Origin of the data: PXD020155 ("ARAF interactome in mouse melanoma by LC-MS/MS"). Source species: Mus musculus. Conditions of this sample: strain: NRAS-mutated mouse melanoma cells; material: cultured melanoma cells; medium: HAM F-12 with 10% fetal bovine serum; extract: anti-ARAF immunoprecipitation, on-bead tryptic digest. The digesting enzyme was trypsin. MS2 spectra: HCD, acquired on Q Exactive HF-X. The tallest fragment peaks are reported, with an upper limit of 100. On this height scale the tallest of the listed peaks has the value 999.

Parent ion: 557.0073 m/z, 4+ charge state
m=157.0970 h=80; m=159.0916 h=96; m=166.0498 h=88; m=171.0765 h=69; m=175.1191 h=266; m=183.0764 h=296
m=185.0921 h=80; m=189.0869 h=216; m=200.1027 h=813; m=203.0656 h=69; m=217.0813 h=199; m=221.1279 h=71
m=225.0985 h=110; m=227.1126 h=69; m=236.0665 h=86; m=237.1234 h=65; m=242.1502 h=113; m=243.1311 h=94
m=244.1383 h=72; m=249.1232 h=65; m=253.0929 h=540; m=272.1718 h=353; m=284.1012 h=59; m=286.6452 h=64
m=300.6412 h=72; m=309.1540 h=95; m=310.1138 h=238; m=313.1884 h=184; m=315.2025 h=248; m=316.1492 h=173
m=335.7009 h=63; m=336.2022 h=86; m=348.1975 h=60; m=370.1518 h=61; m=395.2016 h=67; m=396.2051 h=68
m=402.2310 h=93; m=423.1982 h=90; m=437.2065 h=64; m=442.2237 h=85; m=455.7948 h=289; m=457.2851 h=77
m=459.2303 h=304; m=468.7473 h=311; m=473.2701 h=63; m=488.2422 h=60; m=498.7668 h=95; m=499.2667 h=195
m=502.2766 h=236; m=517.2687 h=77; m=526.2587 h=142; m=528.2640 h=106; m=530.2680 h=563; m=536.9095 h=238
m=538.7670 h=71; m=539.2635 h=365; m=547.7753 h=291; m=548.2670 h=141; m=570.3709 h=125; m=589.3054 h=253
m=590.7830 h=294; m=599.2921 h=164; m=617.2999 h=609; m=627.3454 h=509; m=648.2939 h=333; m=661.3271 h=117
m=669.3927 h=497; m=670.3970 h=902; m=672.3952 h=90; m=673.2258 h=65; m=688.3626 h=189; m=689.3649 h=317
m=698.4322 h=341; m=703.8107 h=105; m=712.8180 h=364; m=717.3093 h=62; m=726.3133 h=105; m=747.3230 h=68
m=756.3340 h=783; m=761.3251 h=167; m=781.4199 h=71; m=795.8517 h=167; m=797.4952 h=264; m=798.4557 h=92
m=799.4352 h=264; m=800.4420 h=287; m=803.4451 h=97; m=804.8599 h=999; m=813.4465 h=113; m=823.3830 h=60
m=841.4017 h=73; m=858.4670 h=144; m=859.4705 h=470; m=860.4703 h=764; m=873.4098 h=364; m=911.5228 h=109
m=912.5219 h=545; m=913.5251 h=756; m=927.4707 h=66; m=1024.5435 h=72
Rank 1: SRSQASPSEDEDTFELRDR
Chance of being right: 0.99
Modified residues: none
Molecular formula: C89H141N29O38
Calculated monoisotopic mass: 2223.9992 Da
Share of listed intensity explained: 30%
Bonds covered: 11 of 18
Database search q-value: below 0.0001
Source protein: BTB/POZ domain-containing adapter for CUL3-mediated RhoA degradation protein 2 (Tnfaip1, O70479)
Measured neutral mass: 2224.000 Da
Order not shown by the fragments: S1-R2, S3-Q4, T13-D18
Annotated peaks:
y1: 175.1191
y7++: 468.7473
y8++: 526.2587
y9++: 590.7830
y10++: 648.2939
y11++: 712.8180
y12++: 756.3340
y13++: 804.8599
y13+++: 536.9095
b2: 244.1383
b4: 459.2303
b5: 530.2680
b6: 617.2999
b6++: 309.1540
y11-H2O++: 703.8107
y12-H2O++: 747.3230
y13-H2O++: 795.8517
b2-NH3: 227.1126
b6-H2O: 599.2921
b6-NH3++: 300.6412
a5: 502.2766
a6: 589.3054
internal PSEDED: 673.2258
Apparently also in the isolation window: DHGISLSEPR/2 at m/z 555.78, with b2 253.0929, y2 272.1718, b3 310.1138, b4 423.1982, y4 488.2422, y6 688.3626, y8 858.4670